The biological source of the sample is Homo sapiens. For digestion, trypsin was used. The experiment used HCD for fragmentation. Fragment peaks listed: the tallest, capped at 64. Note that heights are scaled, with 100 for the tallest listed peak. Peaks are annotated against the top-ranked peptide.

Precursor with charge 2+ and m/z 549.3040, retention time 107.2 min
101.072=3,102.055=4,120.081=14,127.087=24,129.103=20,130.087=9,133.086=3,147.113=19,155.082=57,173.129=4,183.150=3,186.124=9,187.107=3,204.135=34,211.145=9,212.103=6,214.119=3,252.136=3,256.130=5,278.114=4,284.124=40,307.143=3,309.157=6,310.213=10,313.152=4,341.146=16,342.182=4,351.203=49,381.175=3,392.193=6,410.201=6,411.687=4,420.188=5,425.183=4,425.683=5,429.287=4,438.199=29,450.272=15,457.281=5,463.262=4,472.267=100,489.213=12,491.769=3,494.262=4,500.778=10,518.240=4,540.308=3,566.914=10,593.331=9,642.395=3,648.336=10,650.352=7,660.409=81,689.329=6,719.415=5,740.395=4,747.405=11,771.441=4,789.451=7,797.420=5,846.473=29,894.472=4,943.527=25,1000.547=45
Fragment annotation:
y1	147.113
y2	204.135
y3	351.203
y4	450.272
y6	660.409
y7	789.451
y8	846.473
y9	943.527
y9++	472.267
y10	1000.547
y10++	500.778
b2	155.082
b3	252.136
b4	309.157
b5	438.199
b7	648.336
b8	747.405
b9	894.472
y1-H2O	129.103
y1-NH3	130.087
y2-H2O	186.124
y2-NH3	187.107
y7-H2O	771.441
y9-H2O++	463.262
y10-H2O++	491.769
b5-H2O	420.188
a2	127.087
a5	410.201
a8	719.415
int PL-CO	183.150
int PL	211.145
int GPG	212.103
int PGE	284.124
int PLV	310.213
int GPGE	341.146
int PGEP	381.175
int PLVF	457.281
int PGEPL	494.262
int PGEPLV	593.331
Imm-E	102.055
Imm-F	120.081
Best hit: PGPGEPLVFGK, very strong
Modified residues: none
Molecular formula: C52H80N12O14
Theoretical neutral mass: 1096.5917 Da
Explained intensity: 87%
Bonds covered: 9 of 10
Neutral mass: 1096.593 Da
Residues the ladder does not order: P6-L7